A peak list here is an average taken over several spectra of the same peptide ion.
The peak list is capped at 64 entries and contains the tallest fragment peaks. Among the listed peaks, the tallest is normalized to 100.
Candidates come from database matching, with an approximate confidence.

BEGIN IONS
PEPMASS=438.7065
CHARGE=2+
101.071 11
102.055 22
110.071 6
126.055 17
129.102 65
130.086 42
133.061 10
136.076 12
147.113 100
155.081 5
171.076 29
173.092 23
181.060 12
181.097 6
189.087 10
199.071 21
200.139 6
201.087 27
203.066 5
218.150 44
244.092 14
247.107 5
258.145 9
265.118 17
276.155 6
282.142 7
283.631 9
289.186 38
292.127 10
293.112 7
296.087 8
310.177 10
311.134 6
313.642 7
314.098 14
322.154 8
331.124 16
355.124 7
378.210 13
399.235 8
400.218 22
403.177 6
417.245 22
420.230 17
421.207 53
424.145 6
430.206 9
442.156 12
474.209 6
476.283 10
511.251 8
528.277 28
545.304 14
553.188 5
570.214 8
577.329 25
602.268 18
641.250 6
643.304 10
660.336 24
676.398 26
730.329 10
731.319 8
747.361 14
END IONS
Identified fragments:
147.113 y1 +K
218.150 y2 +A
289.186 y3 +A
417.245 y4 +Q
545.304 y5 +Q
660.336 y6 +D
747.361 y7 +S
129.102 y1-H2O
130.086 y1-NH3
200.139 y2-H2O
399.235 y4-H2O
400.218 y4-NH3
528.277 y5-NH3
643.304 y6-NH3
322.154 y6-NH3(2+)
199.071 b2-H2O
314.098 b3-H2O
442.156 b4-H2O
570.214 b5-H2O
641.250 b6-H2O
102.055 a1
189.087 a2
203.066 internal SD
244.092 internal DQ
331.124 internal SDQ
101.071 imm Q
Matches:
#1 ESDQQAAK (very high)
Mods: none | Residues whose order the peaks leave open: none

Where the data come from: The origin of the sample is Escherichia coli. Precursor fragmentation: HCD.